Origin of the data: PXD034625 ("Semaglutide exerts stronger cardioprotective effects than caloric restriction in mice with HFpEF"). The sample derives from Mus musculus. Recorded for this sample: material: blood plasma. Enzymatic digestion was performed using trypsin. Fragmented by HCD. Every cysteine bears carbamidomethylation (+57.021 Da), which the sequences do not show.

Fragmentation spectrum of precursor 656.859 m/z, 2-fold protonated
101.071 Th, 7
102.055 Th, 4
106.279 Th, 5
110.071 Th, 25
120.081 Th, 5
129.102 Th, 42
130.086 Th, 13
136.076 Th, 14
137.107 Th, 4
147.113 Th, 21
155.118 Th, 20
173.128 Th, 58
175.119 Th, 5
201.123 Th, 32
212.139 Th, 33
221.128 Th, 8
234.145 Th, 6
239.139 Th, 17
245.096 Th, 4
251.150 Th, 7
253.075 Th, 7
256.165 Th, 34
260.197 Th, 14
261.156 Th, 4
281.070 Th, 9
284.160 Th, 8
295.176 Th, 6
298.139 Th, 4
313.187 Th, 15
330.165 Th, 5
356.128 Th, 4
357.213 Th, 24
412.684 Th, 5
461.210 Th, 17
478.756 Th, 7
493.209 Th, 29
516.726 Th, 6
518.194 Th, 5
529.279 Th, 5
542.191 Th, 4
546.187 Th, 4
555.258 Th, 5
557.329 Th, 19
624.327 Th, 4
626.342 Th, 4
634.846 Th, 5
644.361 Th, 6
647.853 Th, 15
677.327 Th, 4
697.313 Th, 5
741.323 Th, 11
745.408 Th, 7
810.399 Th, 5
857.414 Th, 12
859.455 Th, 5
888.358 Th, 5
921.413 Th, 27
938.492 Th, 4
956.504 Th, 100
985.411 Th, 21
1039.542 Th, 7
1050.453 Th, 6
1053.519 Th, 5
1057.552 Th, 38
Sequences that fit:
#1 (+26)-TKTPNTSPAELK, uncertain
Precursor neutral mass: 1311.703 Da
Explained peaks:
  147.113 y1
  260.197 y2
  557.329 y5
  644.361 y6
  745.408 y7
  859.455 y8
  956.504 y9
  478.756 y9^2
  1057.552 y10
  529.279 y10^2
  256.165 b2
  357.213 b3
  1053.519 b10
  129.102 y1-18
  130.086 y1-17
  938.492 y9-18
  1039.542 y10-18
  239.139 b2-17
  647.853 parent-18^2
  298.139 internal PAE
  102.055 immonium E